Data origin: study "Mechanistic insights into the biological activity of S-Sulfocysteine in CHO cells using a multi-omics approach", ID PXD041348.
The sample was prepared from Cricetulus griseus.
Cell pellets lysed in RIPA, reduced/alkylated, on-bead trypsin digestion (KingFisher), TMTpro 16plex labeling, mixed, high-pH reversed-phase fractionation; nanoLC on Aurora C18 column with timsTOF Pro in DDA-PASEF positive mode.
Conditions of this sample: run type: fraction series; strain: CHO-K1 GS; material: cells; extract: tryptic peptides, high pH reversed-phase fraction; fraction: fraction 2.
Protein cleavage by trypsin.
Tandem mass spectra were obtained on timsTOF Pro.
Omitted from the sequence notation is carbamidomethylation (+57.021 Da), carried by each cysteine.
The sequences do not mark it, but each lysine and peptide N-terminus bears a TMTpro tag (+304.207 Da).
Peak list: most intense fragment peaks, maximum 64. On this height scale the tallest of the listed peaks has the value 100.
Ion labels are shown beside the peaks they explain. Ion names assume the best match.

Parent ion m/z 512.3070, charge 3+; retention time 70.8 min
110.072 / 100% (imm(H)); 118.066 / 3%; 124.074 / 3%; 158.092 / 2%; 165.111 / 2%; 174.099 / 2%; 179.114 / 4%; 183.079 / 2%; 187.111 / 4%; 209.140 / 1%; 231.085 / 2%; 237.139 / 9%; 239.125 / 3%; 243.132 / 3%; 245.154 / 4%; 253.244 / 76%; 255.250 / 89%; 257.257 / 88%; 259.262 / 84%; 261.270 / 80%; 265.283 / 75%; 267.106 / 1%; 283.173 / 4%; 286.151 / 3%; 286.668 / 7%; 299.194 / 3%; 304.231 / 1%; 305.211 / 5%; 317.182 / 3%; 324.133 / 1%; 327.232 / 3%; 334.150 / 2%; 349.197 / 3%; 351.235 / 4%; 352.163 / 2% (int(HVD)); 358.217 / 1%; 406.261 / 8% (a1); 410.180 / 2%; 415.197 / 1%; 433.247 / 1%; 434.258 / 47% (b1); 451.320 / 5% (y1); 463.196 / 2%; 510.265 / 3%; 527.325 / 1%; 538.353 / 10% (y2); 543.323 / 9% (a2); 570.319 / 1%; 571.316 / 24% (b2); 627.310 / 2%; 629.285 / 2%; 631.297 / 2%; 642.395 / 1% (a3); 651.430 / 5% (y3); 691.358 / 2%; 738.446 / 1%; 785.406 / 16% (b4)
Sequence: EHVDVISK
Chance of being right: 0.98
Next best: none
PTMs: only the fixed ones
Molecular formula: C56[13C]14H117N13[15N]4O20
Monoisotopic mass: 1533.9012 Da
Mass error: -1.3 ppm
Backbone bonds with an ion: 6 of 7